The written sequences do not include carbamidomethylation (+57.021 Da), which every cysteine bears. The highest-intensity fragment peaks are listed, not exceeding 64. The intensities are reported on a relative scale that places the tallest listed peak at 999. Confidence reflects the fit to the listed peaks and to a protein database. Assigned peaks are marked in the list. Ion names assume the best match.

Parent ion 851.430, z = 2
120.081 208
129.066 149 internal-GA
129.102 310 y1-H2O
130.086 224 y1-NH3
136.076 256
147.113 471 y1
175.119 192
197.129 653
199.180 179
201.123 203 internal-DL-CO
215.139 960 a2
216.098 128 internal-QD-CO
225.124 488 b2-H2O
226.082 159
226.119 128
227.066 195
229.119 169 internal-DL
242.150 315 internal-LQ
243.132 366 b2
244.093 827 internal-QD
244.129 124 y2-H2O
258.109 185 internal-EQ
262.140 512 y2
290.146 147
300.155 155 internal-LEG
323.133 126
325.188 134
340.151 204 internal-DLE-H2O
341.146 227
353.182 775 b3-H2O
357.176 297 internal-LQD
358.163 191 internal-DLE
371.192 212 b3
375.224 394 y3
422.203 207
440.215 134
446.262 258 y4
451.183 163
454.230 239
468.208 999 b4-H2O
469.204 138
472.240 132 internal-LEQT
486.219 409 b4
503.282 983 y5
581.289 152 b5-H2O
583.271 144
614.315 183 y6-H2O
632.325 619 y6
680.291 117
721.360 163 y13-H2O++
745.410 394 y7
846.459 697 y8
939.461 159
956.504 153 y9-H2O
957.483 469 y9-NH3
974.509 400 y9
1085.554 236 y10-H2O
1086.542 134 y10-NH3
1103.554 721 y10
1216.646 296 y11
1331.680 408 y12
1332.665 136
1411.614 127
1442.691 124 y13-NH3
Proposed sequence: ELQDLEQTLEGALDK [99%]
Chemical formula: C72H120N18O29 | Matched intensity: 79% | Bonds covered: 13 of 14 | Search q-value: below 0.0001 | Taxon: Mus musculus | Measured neutral mass: 1700.845 Da | Residues the ladder does not order: E1-L2

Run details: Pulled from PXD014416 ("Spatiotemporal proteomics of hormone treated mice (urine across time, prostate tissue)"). The material is from Mus musculus. A mouse model of hormone-induced urinary dysfunction (bladder outlet obstruction) was studied by label-free proteomics. Urine was collected from the same mice before and after 2, 4 and 8 weeks of hormone pellet treatment, and prostate tissue from treated and untreated mice was collected after 8 weeks. Sample details: material: prostate; treatment: untreated; time: 8 weeks. Proteolysis: trypsin. Instrument: Q Exactive, HCD.